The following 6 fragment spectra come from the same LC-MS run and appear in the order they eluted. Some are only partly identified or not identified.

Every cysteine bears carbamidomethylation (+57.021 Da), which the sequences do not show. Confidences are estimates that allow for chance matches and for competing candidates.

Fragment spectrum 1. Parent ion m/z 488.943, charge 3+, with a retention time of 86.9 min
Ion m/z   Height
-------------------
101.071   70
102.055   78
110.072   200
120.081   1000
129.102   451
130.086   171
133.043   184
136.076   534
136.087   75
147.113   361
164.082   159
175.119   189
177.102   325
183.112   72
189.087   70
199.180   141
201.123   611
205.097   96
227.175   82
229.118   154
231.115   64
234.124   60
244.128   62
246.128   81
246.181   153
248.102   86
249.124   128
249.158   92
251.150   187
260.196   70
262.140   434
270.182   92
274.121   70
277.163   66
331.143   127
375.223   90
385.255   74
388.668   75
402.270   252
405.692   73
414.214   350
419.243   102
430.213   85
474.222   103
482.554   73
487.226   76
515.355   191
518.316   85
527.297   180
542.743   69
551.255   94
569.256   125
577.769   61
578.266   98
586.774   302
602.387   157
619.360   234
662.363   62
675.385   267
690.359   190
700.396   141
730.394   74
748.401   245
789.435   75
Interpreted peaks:
y1 +K: 147.113
y2 +V: 246.181
y4 +GV: 402.270
y5 +L: 515.355
y6 +C: 675.385
b2 +LH: 251.150
b3 +Y: 414.214
b4 +I: 527.297
b5 +Y: 690.359
b6 +V: 789.435
y1-H2O: 129.102
y1-NH3: 130.086
a5: 662.363
internal-LGV: 270.182
internal-CLG: 331.143
internal-VCLG: 430.213
imm(H): 110.072
imm(C(cam)): 133.043
imm(Y): 136.076
Match: LHYIYVCLGVVK with an M+1 precursor (confidence 0.99)
Calculated mass: 1462.8006 Da

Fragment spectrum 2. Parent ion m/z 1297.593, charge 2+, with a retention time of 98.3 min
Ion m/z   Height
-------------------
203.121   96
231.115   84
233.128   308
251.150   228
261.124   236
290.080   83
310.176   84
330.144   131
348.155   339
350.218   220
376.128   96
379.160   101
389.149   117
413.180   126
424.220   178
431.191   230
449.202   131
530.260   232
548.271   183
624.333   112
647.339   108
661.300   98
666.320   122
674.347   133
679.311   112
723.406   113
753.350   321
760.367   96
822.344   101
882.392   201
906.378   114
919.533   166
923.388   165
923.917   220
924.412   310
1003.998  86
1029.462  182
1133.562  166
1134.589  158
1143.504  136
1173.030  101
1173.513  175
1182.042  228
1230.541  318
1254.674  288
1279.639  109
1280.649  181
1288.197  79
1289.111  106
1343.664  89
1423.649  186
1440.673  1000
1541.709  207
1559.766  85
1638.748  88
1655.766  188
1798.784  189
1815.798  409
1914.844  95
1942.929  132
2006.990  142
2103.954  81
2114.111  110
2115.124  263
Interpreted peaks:
y2 +YK: 310.176
y3 +N: 424.220
y5 +NQ: 666.320
y6 +S: 753.350
y7 +E: 882.392
y8 +F: 1029.462
y9 +N: 1143.504
y10 +S: 1230.541
y12 +PL: 1440.673
y13 +T: 1541.709
y14 +N: 1655.766
y15 +C: 1815.798
y16 +V: 1914.844
y20++: 1182.042
b2 +VM: 231.115
b6: 679.311
y12-NH3: 1423.649
y14-NH3: 1638.748
y15-NH3: 1798.784
y20-H2O++: 1173.030
y20-NH3++: 1173.513
b6-H2O: 661.300
b7-H2O: 760.367
a2: 203.121
internal-PY-CO: 233.128
internal-PY: 261.124
internal-PYS-H2O: 330.144
internal-PYS: 348.155
internal-CNT: 376.128
internal-PYST: 449.202
internal-PYSTV: 548.271
Match: VMPYSTVCNTPLSNFESNQNYK with an M+1 precursor (confidence 0.99)
Calculated mass: 2592.1625 Da

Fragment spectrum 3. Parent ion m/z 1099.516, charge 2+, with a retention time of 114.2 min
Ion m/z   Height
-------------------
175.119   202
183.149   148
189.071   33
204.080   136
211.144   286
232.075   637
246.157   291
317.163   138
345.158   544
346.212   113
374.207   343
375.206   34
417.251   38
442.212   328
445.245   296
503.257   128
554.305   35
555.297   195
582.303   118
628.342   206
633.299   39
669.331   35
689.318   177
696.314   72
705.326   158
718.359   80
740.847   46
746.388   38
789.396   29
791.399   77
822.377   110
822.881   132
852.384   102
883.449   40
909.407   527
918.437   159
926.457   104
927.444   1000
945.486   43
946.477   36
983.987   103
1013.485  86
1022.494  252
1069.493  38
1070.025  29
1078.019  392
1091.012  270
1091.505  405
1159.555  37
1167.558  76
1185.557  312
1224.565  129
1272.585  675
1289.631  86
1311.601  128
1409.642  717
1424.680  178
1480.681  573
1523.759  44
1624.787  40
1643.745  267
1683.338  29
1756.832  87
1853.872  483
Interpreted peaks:
y1 +R: 175.119
y2 +A: 246.157
y4 +QE: 503.257
y6 +GE: 689.318
y7 +Y: 852.384
y8 +G: 909.407
y9 +L: 1022.494
y10 +Y: 1185.557
y11 +S: 1272.585
y12 +H: 1409.642
y12++: 705.326
y13 +A: 1480.681
y13++: 740.847
y14 +Y: 1643.745
y14++: 822.377
y15 +L: 1756.832
y16 +P: 1853.872
y16++: 927.444
y17++ +L: 983.987
b2 +[Carbamyl]-GM: 232.075
b3 +L: 345.158
b4 +P: 442.212
b5 +L: 555.297
b6 +Y: 718.359
b7 +A: 789.396
b8 +H: 926.457
b9 +S: 1013.485
b11 +YL: 1289.631
y12-H2O++: 696.314
y16-H2O++: 918.437
a2: 204.080
a3: 317.163
precursor-NH3++: 1091.012
internal-LP-CO: 183.149
internal-LP: 211.144
internal-PLY: 374.207
internal-PLYA: 445.245
internal-PLYAH: 582.303
internal-PLYAHS: 669.331
y14++ M+1: 822.881
precursor-NH3++ M+1: 1091.505
Match: [Carbamyl]-GMLPLYAHSYLGYGEQEAR (confidence 0.90)
Calculated mass: 2197.0262 Da

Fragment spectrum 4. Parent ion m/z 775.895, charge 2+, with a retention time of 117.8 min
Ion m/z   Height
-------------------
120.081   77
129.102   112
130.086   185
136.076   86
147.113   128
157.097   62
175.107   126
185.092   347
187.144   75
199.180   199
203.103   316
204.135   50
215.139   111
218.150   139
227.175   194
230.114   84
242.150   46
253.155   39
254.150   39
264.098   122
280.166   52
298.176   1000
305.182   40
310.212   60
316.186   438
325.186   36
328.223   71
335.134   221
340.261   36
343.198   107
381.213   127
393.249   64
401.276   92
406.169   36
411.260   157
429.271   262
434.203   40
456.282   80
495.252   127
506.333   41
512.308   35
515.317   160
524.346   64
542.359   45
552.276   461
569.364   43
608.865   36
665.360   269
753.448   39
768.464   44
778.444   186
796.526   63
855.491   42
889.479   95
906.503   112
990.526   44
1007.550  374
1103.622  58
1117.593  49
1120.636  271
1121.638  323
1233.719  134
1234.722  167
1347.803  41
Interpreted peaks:
y1 +K: 147.113
y2 +G: 204.135
y3 +T: 305.182
y5 +PL: 515.317
y8 +GPV: 768.464
y9 +S: 855.491
y11 +DF: 1117.593
b2 +[Carbamyl]-YG: 264.098
b3 +A: 335.134
b4 +V: 434.203
y1-H2O: 129.102
y1-NH3: 130.086
imm(F): 120.081
imm(Y): 136.076
Match: [Carbamyl]-YGAVDFSGPVPLTGK (confidence 0.35)

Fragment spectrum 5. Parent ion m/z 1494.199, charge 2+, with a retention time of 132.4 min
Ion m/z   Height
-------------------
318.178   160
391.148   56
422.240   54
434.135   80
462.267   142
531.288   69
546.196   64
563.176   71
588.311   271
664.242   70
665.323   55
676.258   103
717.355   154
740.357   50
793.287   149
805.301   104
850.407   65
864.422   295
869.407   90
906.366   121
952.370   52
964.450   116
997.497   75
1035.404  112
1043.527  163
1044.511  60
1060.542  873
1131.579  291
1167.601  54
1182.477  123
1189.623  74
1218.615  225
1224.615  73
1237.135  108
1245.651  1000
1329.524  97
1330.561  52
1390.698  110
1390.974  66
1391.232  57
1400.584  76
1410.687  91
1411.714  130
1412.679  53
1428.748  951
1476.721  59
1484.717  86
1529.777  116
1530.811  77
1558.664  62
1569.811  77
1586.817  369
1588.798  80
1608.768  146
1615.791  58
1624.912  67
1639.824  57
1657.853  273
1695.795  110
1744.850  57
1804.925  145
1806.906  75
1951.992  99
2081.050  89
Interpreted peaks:
y3 +NGK: 318.178
y5 +NV: 531.288
y6 +G: 588.311
y7 +E: 717.355
y8 +F: 864.422
y10 +PV: 1060.542
y11 +A: 1131.579
y12 +S: 1218.615
y14 +PL: 1428.748
y15 +T: 1529.777
y16 +G: 1586.817
y17 +A: 1657.853
y18 +F: 1804.925
y19 +F: 1951.992
y20 +E: 2081.050
b3 +MVC: 391.148
b6 +SGE: 664.242
b7 +E: 793.287
b8 +I: 906.366
b9 +E: 1035.404
b10 +F: 1182.477
b12 +FA: 1400.584
b14 +GT: 1558.664
y10-NH3: 1043.527
y14-NH3: 1411.714
y17-H2O: 1639.824
internal-CSGE: 434.135
Match: MVCSGEEIEFFAGTPLSAPVFEGNVNGK with an M+1 precursor (confidence 0.99)
Calculated mass: 2985.3888 Da

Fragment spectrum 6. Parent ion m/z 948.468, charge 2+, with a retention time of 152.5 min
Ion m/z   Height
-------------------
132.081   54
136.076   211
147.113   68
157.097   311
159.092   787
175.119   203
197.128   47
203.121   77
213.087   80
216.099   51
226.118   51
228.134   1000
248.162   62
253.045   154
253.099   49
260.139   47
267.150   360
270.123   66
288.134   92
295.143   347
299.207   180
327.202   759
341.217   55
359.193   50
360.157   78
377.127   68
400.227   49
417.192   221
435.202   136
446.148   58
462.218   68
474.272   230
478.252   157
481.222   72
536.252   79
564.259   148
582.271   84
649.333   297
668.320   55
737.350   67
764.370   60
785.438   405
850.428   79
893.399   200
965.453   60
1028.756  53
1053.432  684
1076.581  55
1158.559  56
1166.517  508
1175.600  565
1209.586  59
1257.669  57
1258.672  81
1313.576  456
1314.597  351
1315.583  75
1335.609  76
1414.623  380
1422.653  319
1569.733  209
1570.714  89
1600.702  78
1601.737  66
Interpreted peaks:
y1 +K: 147.113
y2 +T: 248.162
y4 +TE: 478.252
y6 +MQ: 737.350
y7 +L: 850.428
y8 +D: 965.453
y10 +PL: 1175.600
y11++ +C: 668.320
y12 +S: 1422.653
y13 +F: 1569.733
b1 +[Carbamyl]-I: 157.097
b2 +A: 228.134
b3 +V: 327.202
b4 +F: 474.272
y3-H2O: 359.193
y10-NH3: 1158.559
a3: 299.207
internal-DLM: 360.157
Match: [Carbamyl]-IAVFSCPLDLMQTETK (confidence 0.90)
Calculated mass: 1894.9169 Da

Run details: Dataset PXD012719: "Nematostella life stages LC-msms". Organism: Nematostella vectensis. Enzyme used for proteolysis: trypsin. For these measurements the instrument was Q Exactive and fragmentation was done by HCD.